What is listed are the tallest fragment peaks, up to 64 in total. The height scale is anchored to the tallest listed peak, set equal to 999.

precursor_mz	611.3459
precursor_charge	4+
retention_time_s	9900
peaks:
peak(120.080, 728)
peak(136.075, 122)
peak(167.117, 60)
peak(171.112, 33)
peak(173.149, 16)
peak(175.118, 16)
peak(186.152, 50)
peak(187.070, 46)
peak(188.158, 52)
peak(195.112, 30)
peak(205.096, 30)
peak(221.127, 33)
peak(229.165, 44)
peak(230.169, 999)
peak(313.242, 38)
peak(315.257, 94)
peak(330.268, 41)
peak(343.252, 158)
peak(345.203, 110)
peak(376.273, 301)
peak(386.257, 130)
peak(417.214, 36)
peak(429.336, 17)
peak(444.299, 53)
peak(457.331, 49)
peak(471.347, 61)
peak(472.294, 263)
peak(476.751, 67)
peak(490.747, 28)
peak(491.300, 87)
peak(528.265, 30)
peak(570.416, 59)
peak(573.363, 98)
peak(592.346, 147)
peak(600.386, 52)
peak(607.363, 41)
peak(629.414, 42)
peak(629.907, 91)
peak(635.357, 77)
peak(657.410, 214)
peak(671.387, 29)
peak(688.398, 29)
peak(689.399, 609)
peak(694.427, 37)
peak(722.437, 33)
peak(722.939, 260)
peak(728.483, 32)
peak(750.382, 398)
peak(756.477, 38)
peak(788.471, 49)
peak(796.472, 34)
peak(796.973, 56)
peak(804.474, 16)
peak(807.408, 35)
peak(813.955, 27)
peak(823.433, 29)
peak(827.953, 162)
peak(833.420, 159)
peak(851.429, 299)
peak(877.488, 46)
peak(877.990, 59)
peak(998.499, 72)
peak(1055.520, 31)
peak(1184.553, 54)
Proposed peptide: (tmt)-IEYDTFGELK(tmt)VPTDK(tmt)
Estimated probability: 99%
Chemical formula: C104[13C]12H183N20[15N]3O33
Monoisotopic mass: 2441.3662 Da
Precursor error: -4.8 ppm
Share of listed intensity explained: 87%
Backbone bonds with an ion: 14 of 14
Neutral mass: 2441.354 Da
Order not fixed by the main ion series: none
Peak assignments:
376.273 y1
491.300 y2
592.346 y3
689.399 y4
345.203 y4(2+)
788.471 y5
573.363 y6(2+)
629.907 y7(2+)
694.427 y8(2+)
722.939 y9(2+)
796.472 y10(2+)
343.252 b1
472.294 b2
635.357 b3
750.382 b4
851.429 b5
998.499 b6
1055.520 b7
1184.553 b8
827.953 b10(2+)
877.488 b11(2+)
671.387 y4-18
833.420 b5-18
315.257 a1
444.299 a2
607.363 a3
823.433 a5
187.070 internal GE
205.096 internal FG
429.336 internal K(tmt)V-28
457.331 internal K(tmt)V
471.347 internal LK(tmt)
570.416 internal LK(tmt)V
600.386 internal ELK(tmt)
657.410 internal GELK(tmt)
120.080 imm F
136.075 imm Y
230.169 whole tag
796.973 y10(2+) isotope
877.990 b11(2+) isotope

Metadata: The study covers Mus musculus and Rattus norvegicus. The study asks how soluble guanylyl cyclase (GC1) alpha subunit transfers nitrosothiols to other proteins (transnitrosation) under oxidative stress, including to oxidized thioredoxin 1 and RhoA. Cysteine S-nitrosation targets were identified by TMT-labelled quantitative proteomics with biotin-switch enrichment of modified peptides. The proteins were cleaved with trypsin. The experiment used Q Exactive HF as its mass spectrometer.